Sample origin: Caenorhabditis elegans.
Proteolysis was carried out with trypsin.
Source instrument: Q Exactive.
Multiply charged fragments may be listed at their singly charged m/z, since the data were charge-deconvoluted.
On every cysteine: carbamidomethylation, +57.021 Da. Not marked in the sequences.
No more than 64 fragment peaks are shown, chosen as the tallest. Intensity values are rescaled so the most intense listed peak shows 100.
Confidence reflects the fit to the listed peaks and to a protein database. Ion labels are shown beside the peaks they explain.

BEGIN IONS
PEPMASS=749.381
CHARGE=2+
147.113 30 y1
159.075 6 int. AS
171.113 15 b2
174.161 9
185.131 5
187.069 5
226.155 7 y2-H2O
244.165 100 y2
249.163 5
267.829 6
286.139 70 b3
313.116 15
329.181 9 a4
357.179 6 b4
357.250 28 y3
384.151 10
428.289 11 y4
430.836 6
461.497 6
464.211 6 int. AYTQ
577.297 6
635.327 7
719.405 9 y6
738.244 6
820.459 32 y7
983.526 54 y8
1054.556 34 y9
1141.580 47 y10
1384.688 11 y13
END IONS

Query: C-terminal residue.
The residue is lysine (K).

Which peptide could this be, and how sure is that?
IGDASAYTQYALPK (confidence 99%)

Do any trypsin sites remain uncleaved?
Zero missed sites.

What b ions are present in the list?
b2, b3 and b4.